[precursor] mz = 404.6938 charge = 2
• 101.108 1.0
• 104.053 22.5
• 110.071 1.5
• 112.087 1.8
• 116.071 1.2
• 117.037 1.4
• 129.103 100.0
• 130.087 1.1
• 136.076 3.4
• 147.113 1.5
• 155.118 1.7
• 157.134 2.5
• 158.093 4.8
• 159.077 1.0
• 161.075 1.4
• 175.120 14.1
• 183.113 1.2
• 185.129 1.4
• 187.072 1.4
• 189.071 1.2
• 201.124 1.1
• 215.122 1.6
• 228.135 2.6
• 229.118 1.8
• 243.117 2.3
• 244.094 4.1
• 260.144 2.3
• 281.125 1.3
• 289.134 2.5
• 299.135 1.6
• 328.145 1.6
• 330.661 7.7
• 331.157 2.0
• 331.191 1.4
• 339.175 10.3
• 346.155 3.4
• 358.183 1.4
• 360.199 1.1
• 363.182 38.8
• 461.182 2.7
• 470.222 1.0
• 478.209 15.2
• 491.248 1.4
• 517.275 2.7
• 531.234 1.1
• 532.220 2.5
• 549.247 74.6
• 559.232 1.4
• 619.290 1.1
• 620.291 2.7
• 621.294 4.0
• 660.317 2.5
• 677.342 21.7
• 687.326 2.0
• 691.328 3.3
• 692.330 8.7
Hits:
- MKADGMR	99%
Modified residues: none
Elemental formula: C31H57N11O10S2
Calculated mass: 807.3731 Da
Error: -0.1 ppm
Intensity explained: 60%
Bond coverage: 5 of 6
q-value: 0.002
Order not fixed by the main ion series: G5-M6
Interpreted peaks:
| m/z | ion |
|---|---|
| 101.108 | Imm-K |
| 104.053 | Imm-M |
| 112.087 | Imm-R-NH3 |
| 158.093 | y1-NH3 |
| 159.077 | int(AD-CO) |
| 161.075 | int(GM-CO) |
| 175.120 | y1 |
| 187.072 | int(AD) |
| 189.071 | int(GM) |
| 243.117 | b2-NH3 |
| 244.094 | int(ADG) |
| 260.144 | b2 |
| 289.134 | y2-NH3 |
| 330.661 | y6-NH3++ |
| 339.175 | y6++ |
| 346.155 | y3-NH3 |
| 363.182 | y3 |
| 461.182 | y4-NH3 |
| 478.209 | y4 |
| 531.234 | y5-H2O |
| 532.220 | y5-NH3 |
| 549.247 | y5 |
| 660.317 | y6-NH3 |
| 677.342 | y6 |

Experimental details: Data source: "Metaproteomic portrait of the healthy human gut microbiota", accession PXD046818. Recorded for this sample: organism: human gut metagenome; material: feces; clinical group: healthy. Enzyme used for proteolysis: trypsin. How were the spectra acquired? On orbitrap, using HCD.